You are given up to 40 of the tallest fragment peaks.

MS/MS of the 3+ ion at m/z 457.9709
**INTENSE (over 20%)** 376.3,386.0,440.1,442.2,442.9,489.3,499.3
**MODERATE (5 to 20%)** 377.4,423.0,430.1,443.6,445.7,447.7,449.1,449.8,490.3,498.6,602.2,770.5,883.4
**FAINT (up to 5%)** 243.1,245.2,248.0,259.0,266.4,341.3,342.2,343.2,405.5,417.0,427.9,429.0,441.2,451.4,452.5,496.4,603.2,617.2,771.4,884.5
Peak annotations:
- 376.3: y1+
- 377.4: y1+ 13C
- 386.0: y5++ or b6++
- 442.2: y6++ or b7++
- 489.3: y2+ or b3+
- 499.3: b8++
- 602.2: b4+ or y3+
- 770.5: y5+ or b6+
Candidate sequences:
1. [+229.1629]-ATSIPAILK[+229.1629] (65%)
2. [+229.1629]-LIQADILK[+229.1629] (15%)
Neutral mass: 1370.891 Da

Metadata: Material from Homo sapiens was analysed. Experimental condition: material: cells; health: high grade serous ovarian cancer; extract: acetyl-lysine peptide enrichment (acetylome); multiplexed conditions: cell line pairs (platinum-sensitive and resistant), carboplatin 8 h, 24 h or vehicle, plus bridge channel. The proteins underwent trypsin digestion. For these measurements the instrument was Orbitrap Fusion and fragmentation was done by CID. MS2 resolution: low (0.5 m/z tolerance).